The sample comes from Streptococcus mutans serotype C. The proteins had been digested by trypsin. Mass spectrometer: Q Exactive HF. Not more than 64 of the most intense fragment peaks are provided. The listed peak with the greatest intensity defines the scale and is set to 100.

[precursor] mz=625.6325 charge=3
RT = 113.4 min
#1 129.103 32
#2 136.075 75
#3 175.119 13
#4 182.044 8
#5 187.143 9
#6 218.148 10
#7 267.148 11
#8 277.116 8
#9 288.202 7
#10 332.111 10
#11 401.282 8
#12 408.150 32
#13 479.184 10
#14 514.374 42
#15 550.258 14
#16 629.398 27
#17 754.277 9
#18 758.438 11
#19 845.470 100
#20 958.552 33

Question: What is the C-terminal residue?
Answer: R = arginine.

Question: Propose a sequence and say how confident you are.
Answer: DM(ox)QDTFYISEDILLR
Confidence: very strong

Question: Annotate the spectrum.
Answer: 175.119 (y1), 288.202 (y2), 401.282 (y3), 514.374 (y4), 629.398 (y5), 758.438 (y6), 845.470 (y7), 958.552 (y8), 754.277 (b6), 332.111 (int. SED), 136.075 (imm(Y))

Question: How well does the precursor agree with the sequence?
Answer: Taking 625.6329 as the calculated m/z, the error equals -0.6 ppm.